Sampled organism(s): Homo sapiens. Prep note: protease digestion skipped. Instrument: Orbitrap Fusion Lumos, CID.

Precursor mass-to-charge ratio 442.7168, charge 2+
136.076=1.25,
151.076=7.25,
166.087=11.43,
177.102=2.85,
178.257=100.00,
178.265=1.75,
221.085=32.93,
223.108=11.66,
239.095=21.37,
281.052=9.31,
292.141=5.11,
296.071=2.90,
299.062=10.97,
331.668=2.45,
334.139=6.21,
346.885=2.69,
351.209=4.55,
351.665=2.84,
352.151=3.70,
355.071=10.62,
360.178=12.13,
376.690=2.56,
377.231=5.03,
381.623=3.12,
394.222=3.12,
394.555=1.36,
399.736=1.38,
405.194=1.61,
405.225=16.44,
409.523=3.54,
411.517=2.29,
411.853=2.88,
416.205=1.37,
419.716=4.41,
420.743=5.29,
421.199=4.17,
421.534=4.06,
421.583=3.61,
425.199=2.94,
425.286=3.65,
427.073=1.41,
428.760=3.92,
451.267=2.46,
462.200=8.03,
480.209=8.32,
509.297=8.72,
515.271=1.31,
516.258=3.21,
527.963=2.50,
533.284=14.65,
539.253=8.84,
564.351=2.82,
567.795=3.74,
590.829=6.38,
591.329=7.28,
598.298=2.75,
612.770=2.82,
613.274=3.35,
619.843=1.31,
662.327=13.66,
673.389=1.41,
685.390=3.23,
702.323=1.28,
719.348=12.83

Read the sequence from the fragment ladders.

Neutral precursor mass: 883.419 Da, from m/z 442.7168 at charge 2+.

y series from the C-terminal end, starting value H2O + H+ (19.018):
y1 166.087: +147.069 = F
y2 223.108: +57.021 = G
y3 352.151: +129.043 = E
y4 480.209: +128.058 = Q
Delta mass, final y ion to intact peptide (MH+): 404.22 = a stretch of undetermined residues

For the b series, read from the N-terminus and start from a proton (1.007):
b 292.141: +291.134 = a mass that would fit Q + Y
b 405.225: +113.084 = L/I
b 533.284: +128.059 = Q
b 662.327: +129.043 = E
b 719.348: +57.021 = G
Last b ion to whole peptide (MH+, less water): 147.07 = F

Result: [291.134 Da]LQEGF, incomplete where a mass is shown. Read L as L or I.

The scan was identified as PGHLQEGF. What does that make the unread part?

291.134 = PGH (calculated 291.133)
The peptide's calculated mass is 883.419 Da.

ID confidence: secure
Fragment assignments: {"166.087": "y1", "223.108": "y2", "352.151": "y3", "480.209": "y4", "292.141": "b3", "405.225": "b4", "533.284": "b5", "662.327": "b6", "331.668": "b6(2+)", "719.348": "b7", "360.178": "b7(2+)", "334.139": "y3-H2O", "462.200": "y4-H2O", "515.271": "b5-H2O", "516.258": "b5-NH3", "702.323": "b7-NH3", "351.665": "b7-NH3(2+)", "377.231": "a4"}